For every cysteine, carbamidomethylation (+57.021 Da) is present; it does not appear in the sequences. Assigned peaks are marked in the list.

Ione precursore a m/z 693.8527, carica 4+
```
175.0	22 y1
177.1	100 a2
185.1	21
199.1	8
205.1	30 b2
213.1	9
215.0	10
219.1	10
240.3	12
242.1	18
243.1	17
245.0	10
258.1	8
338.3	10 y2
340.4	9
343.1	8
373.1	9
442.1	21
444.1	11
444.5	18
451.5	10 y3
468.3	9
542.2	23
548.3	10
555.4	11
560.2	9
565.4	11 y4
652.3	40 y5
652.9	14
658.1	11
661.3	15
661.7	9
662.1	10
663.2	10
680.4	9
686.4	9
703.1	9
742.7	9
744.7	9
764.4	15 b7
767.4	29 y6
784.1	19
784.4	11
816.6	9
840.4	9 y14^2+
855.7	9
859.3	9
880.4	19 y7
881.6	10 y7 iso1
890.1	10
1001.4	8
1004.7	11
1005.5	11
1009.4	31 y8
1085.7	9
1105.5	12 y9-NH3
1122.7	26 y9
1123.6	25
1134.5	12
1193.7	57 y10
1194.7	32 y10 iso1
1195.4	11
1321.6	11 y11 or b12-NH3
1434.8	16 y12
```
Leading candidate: GFMDGKQACVLMIKALELDSNLYR
How sure: very strong, 99%
Modifications: only the fixed ones
Monoisotopic mass: 2771.3809 Da
Bonds covered: 14 of 23
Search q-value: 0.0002
Source protein: Myosin-9 (MYH9, P35579)
Order taken from the database: G1-F2, M3-Q7, A8-V10, L11-M12, I13-K14

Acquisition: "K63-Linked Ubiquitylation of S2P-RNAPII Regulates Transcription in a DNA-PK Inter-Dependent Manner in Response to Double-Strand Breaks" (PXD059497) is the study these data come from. Biological source: Homo sapiens. The sample: strain: U2OS; material: cell lysate immunoprecipitate; treatment: neocarzinostatin; time: 30 min; antibody: S2P-RNAPII; extract: immunoprecipitation, on-bead digestion. Proteins were subjected to digestion with trypsin. Mass spectrometer Orbitrap Fusion Lumos, fragmentation HCD. Fragment m/z values are accurate only to about 0.5.